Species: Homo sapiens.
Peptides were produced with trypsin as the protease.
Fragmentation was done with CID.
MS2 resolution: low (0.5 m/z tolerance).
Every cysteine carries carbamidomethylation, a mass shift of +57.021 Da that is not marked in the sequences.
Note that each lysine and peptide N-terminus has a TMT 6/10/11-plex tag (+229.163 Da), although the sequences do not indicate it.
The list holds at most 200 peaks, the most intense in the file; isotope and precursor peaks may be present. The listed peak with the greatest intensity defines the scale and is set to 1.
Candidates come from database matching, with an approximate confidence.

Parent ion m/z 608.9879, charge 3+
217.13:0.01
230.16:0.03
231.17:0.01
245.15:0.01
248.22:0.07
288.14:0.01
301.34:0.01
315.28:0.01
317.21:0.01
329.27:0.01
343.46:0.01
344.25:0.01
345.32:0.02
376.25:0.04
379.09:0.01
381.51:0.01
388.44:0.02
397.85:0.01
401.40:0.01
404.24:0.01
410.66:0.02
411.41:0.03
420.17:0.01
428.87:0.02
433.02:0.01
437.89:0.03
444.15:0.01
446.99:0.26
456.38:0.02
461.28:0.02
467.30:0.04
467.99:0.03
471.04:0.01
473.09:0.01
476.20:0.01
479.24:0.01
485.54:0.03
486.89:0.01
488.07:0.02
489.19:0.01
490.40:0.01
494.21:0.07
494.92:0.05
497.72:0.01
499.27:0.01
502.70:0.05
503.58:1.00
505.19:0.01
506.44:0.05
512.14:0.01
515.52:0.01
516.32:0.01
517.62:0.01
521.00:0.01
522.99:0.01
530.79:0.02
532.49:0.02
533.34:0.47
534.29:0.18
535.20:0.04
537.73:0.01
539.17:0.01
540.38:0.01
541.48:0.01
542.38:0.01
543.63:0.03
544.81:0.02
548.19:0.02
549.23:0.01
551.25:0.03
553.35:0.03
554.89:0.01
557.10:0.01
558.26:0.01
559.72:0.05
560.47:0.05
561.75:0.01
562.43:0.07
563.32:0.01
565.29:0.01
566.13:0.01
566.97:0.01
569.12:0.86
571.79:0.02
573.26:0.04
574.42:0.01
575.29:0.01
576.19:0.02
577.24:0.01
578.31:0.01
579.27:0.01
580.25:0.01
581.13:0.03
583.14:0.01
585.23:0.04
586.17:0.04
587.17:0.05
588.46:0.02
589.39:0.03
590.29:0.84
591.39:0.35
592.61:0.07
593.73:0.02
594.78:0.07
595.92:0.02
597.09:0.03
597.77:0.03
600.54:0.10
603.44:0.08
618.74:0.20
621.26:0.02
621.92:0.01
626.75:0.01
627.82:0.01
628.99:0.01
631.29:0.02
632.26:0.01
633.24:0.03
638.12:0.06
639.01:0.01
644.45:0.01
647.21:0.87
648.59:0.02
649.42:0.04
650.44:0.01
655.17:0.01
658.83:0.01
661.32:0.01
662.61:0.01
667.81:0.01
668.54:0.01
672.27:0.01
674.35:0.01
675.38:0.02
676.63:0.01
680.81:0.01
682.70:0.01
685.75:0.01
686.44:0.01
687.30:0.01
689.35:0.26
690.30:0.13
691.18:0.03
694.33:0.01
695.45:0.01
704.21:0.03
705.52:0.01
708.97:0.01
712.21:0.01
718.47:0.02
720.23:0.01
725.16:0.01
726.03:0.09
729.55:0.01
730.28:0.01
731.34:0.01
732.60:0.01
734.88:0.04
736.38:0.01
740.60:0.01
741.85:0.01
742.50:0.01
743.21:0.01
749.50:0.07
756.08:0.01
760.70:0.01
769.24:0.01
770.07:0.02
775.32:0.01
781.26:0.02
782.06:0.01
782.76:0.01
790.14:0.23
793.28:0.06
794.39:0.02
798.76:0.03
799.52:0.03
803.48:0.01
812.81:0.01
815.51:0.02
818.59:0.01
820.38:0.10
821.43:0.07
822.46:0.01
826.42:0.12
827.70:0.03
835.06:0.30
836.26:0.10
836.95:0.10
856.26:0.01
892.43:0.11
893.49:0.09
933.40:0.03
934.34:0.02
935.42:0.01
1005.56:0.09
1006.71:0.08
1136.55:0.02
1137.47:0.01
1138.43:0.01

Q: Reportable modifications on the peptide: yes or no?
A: No, none.

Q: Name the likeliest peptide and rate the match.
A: SSGTSSGVLMVGPNFR (confidence 99%)

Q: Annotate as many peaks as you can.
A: 503.58 (b9++), 647.21 (b12++), 569.12 (b10++), 590.29 (y5), 533.34 (y4), 591.39 (y5 isotope), 446.99 (b8++), 689.35 (y6), 618.74 (b11++), 534.29 (y4 isotope), 690.30 (y6 isotope), 826.42 (b15++), 892.43 (b8), 820.38 (y7), 1005.56 (b9), 562.43 (b4), 793.28 (b7), 573.26 (y5-NH3), 467.30 (y8++), 376.25 (a2), 649.42 (b5), 933.40 (y8), 934.34 (y8 isotope), 631.29 (b5-H2O), 794.39 (b7 isotope), 461.28 (b3), 563.32 (b4 isotope), 650.44 (b5 isotope), 632.26 (b5-H2O isotope), 574.42 (y5-NH3 isotope)

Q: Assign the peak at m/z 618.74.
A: m/z 618.74 is assigned as b11++, that is, the first 11 residues (SSGTSSGVLMV), charge 2+.